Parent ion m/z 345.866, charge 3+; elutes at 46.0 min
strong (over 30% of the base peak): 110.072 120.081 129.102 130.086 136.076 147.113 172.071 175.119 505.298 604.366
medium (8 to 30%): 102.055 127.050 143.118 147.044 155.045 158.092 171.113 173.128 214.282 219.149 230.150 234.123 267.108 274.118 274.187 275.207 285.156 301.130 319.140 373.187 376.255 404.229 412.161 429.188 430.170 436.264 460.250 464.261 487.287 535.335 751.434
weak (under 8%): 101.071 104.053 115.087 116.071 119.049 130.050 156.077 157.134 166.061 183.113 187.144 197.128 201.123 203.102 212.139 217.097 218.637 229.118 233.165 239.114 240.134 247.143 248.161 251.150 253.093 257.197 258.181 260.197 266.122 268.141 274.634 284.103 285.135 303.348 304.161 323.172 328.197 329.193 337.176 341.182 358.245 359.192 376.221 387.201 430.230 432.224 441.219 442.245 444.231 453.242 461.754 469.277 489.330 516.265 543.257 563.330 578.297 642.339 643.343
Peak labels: [(147.113, "y1"), (275.207, "y2"), (376.255, "y3"), (505.298, "y4"), (604.366, "y5"), (751.434, "y6"), (376.221, "y6^2"), (251.150, "y6^3"), (461.754, "y8^2"), (171.113, "b2"), (285.156, "b3"), (432.224, "b4"), (129.102, "y1-H2O"), (130.086, "y1-NH3"), (257.197, "y2-H2O"), (258.181, "y2-NH3"), (358.245, "y3-H2O"), (487.287, "y4-H2O"), (453.242, "y8-NH3^2"), (143.118, "a2"), (404.229, "a4"), (319.140, "int(GNF)"), (341.182, "int(ETK-H2O)"), (359.192, "int(ETK)"), (102.055, "imm. E"), (120.081, "imm. F")]
Best hit: IGNFVETKK
Conf.: 99%
Mods: none | Calculated mass: 1034.5760 Da | Backbone bonds with an ion: 8 of 8 | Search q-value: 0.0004 | Neutral mass: 1034.576 Da | Residues the ladder does not order: none

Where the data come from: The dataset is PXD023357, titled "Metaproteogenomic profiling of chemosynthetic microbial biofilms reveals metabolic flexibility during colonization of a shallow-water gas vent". The sample: organism: microbial mat metagenome (Epsilon- and Gammaproteobacteria); material: filamentous microbial biofilm; setting: shallow-water marine gas vent, about 3 m depth; extract: total protein, Laemmli buffer and urea, in-gel trypsin digest; method: label-free nanoLC-MS/MS, C18, Q Exactive HF, data-dependent acquisition. The protease here was trypsin.